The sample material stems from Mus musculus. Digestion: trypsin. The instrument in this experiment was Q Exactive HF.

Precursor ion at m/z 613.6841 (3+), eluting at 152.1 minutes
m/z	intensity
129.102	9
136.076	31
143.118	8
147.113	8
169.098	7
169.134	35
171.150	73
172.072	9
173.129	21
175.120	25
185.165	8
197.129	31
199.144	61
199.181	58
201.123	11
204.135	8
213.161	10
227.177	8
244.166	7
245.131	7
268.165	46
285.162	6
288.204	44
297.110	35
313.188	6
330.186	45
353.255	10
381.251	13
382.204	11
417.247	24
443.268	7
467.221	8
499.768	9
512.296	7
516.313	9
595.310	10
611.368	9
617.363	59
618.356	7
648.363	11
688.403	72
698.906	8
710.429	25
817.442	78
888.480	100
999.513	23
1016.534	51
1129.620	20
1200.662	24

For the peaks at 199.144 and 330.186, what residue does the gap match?
The residue matching the gap of 131.042 is methionine (M), residue mass 131.040.

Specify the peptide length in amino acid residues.
Length: 17 residues.

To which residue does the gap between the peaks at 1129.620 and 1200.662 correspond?
Gap 71.042: alanine (A), residue mass 71.037.

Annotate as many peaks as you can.
ion	m/z
y8	888.480
y7	817.442
a2	171.150
y6	688.403
b2	199.144
y5	617.363
y9	1016.534
PVA internal	268.165
b3	330.186
y2	288.204
PV-28 internal	169.134
PV internal	197.129
b7	710.429
y1	175.120
y11	1200.662
y3	417.247
y9-17	999.513
TV-28 internal	173.129
y10	1129.620
LPVA internal	381.251
TV internal	201.123
y9-18^2+	499.768
y4	516.313
ML internal	245.131
b4	443.268
AIQ internal	313.188

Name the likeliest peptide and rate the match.
VVMLPVAIQAEATVELR (99%)

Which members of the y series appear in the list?
y1, y2, y3, y4, y5, y6, y7, y8, y9, y10 and y11.

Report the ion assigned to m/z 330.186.
At m/z 330.186: b3, corresponding to the first 3 residues (VVM), charge 1+.